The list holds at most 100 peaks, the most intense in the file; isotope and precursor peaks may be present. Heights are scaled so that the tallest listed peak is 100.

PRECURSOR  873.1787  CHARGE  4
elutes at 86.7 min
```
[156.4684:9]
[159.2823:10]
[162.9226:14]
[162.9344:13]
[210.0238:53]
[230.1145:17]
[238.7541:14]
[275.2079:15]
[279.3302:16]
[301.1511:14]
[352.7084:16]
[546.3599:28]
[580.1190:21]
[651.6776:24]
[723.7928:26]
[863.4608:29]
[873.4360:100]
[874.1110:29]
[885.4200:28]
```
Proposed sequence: QTVVNSC[Carbamidomethyl]GTVGLVHAVANNQDSIDFDSDSALKK
How sure: 0.60
Observed mass: 3488.686 Da
Peak identities: [(230.1145, "b2+"), (275.2079, "y2+"), (301.1511, "VNS internal"), (546.3599, "y5+"), (863.4608, "y8+")]

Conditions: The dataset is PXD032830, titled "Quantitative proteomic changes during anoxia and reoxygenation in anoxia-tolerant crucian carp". Sample details: organism: Carassius carassius. Digestion protease: trypsin. Instrument | Q Exactive.